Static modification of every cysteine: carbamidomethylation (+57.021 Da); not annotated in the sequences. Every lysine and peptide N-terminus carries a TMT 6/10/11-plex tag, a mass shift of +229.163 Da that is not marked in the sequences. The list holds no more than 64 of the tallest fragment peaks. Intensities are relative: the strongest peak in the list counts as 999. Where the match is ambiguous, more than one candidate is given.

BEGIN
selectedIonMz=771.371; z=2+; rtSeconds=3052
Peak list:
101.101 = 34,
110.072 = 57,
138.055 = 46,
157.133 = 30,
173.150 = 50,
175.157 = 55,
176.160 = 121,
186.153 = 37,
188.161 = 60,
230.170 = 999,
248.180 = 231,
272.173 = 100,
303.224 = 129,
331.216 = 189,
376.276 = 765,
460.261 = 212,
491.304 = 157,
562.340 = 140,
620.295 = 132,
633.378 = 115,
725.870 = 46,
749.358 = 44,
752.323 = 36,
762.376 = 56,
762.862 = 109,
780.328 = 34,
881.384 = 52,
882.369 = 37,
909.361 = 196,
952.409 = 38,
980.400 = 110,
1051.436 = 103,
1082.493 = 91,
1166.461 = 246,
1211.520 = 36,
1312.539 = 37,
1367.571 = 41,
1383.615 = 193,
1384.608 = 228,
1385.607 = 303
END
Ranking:
  TECCEAADK (99%)
Elemental formula: C56[13C]8H106N14[15N]2O23S2 | Monoisotopic mass: 1540.7267 Da | Share of listed intensity explained: 68% | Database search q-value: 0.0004 | Taxon: Felis catus | Precursor neutral mass: 1540.727 Da | Cleavage: one end was not made by the enzyme | Residues the ladder does not order: none
Marked peaks:
tag ion 230.17
y(1) 376.28
b(8) 1166.46
b(2) 460.26
b(5) 909.36
b(1) 331.22
y(2) 491.30
y(3) 562.34
b(3) 620.30
a(1) 303.22
y(4) 633.38
b(6) 980.40
precursor-NH3^2 762.86
b(7) 1051.44
y(7) 1082.49
precursor-H2O^2 762.38
a(6) 952.41
a(4) 752.32
y(8) 1211.52
b(4) 780.33

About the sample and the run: Organism of origin: Felis catus. Recorded for this sample: material: serum. Enzyme used for proteolysis: trypsin. MS/MS acquired on Q Exactive.